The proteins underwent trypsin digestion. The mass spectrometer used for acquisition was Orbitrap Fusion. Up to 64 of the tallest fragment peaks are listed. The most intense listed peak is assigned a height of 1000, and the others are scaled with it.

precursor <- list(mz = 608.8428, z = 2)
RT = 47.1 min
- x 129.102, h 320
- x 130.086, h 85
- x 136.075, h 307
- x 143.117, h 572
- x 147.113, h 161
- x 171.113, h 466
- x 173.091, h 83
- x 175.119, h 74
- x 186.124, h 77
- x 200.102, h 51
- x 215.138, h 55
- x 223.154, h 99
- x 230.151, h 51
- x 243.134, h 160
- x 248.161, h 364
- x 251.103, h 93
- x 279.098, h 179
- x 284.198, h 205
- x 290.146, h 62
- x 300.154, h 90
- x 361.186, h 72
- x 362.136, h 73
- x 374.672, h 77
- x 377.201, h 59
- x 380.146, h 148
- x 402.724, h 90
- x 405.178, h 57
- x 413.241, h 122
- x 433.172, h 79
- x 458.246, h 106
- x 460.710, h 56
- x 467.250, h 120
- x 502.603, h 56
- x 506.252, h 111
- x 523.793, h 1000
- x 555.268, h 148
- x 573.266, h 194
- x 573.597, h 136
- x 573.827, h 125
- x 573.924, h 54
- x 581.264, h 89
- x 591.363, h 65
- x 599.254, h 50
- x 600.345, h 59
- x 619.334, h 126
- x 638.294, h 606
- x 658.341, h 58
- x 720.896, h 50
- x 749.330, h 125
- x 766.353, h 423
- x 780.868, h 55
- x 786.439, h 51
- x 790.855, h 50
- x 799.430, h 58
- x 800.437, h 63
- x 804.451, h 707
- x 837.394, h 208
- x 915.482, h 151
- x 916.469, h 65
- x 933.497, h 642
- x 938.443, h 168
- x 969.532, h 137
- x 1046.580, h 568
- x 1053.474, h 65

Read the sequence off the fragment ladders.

Converting the precursor at m/z 608.8428 (2+) to neutral mass gives 1215.671 Da.

Starting from water plus a proton (19.018), the y series reads from the C-terminus:
y1 147.113: +128.095 = K
y2 248.161: +101.048 = T
y3 377.201: +129.040 = E
y4 506.252: +129.051 = E
y5 619.334: +113.082 = L/I
y7 804.451: +185.117 = a gap that fits G + K (order open)
y8 933.497: +129.046 = E
y9 1046.580: +113.083 = L/I
Gap between the last y ion and the whole peptide (MH+): 170.10 = a gap that fits A + V, or G + L/I (order open)

b fragments, read from the N-terminus, starting with one proton (1.007):
b2 171.113: +170.106 = a gap that fits A + V, or G + L/I (order open)
b3 284.198: +113.085 = L/I
b4 413.241: +129.043 = E
b? 969.532: +556.291 = an open gap
From the last b ion to the whole peptide (MH+, less water): 229.14 = a gap that fits K + T (order open)

From these steps alone: (170.106 Da)LE(185.117 Da)LEETK. Leu and Ile weigh the same, so both are written L.

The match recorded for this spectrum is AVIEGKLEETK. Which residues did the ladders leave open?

170.106: AV, 170.106 by calculation
185.117: GK, 185.116 by calculation
The whole peptide comes to 1215.671 Da, against 1215.671 measured.

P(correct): 0.99
Peak identities: y1-H2O = 129.102, y1-NH3 = 130.086, a2 = 143.117, y1 = 147.113, b2 = 171.113, internal-GK = 186.124, internal-IE-CO = 215.138, y2-H2O = 230.151, internal-IE = 243.134, y2 = 248.161, b3 = 284.198, y3 = 377.201, y7(2+) = 402.724, b4 = 413.241, y8-H2O(2+) = 458.246, y8(2+) = 467.250, y4 = 506.252, y9(2+) = 523.793, y5 = 619.334, y7-H2O = 786.439, y7 = 804.451, y8-H2O = 915.482, y8-NH3 = 916.469, y8 = 933.497, b9 = 969.532, y9 = 1046.580